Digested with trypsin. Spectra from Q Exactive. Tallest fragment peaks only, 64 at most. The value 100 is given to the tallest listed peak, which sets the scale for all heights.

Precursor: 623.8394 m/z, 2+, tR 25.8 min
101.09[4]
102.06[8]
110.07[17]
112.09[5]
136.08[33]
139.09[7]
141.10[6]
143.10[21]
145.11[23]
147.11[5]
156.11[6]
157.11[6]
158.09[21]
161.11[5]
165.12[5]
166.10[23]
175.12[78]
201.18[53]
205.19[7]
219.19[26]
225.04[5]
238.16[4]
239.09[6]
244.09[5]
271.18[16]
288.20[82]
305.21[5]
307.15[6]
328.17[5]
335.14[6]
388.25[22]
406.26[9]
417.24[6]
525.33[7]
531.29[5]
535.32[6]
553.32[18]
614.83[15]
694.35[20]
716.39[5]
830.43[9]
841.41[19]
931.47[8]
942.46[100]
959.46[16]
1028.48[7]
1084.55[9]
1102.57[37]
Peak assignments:
y2 288.20
y1 175.12
imm Y 136.08
y1-NH3 158.09
y5 694.35
b2 553.32
y2-NH3 271.18
b5 959.46
parent-H2O²⁺ 614.83
b4 830.43
imm E 102.06
a2 525.33
b2-H2O 535.32
y3 417.24
y1-H2O 157.11
b3 716.39
y4 531.29
NE internal 244.09
imm R-NH3 112.09
Sequences that fit:
1. [iTRAQ8plex]-FTYNEIR, 60%
2. [iTRAQ8plex]-TFYNEIR, 35%
Two adjacent residues could be the other way round.
Measured neutral mass: 1245.664 Da